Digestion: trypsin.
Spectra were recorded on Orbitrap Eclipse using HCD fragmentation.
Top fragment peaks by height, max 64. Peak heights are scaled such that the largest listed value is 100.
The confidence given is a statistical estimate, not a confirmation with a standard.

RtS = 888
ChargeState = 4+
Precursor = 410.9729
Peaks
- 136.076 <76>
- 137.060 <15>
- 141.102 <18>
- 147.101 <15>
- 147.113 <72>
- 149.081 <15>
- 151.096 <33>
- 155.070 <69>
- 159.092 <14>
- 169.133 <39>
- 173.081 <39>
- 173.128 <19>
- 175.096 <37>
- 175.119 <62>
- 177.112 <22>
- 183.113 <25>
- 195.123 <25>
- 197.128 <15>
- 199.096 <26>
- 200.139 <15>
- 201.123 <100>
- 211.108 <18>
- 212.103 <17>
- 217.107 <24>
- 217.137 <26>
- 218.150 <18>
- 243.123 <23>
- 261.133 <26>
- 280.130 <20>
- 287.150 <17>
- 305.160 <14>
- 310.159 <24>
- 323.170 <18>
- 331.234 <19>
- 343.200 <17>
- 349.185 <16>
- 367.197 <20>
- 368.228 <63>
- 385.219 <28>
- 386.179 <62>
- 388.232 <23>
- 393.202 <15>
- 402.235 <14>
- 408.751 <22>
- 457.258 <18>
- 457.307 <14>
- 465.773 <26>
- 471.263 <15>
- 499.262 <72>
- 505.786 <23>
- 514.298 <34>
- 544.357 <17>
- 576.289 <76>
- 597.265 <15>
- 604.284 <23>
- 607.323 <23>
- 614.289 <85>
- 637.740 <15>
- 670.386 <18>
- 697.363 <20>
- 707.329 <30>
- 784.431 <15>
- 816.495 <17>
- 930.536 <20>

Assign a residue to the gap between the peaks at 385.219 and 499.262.
The spacing comes out at 114.043. That corresponds to asparagine (N), residue mass 114.043.

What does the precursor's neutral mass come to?
1639.862 Da = 4 × (m/z − 1.00728).

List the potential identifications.
DLRNDPNTIRDLAK, probability 99%

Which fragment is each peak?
{"201.123": "a2", "614.289": "b5", "147.113": "y1", "499.262": "b4", "386.179": "int(RND)", "514.298": "y9^2", "385.219": "b3", "465.773": "y8^2", "505.786": "y9-NH3^2", "408.751": "y7^2", "930.536": "y8", "697.363": "int(PNTIRD)", "331.234": "y3", "211.108": "b2-H2O", "218.150": "y2", "457.258": "y8-NH3^2", "816.495": "y7", "343.200": "y9^3", "597.265": "b5-NH3", "200.139": "y2-H2O"}

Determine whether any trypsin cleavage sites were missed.
2 in total, after R3 and R10.

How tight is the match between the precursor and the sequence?
A theoretical m/z of 410.9733 puts the error at -1.0 ppm.

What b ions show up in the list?
b3, b4 and b5.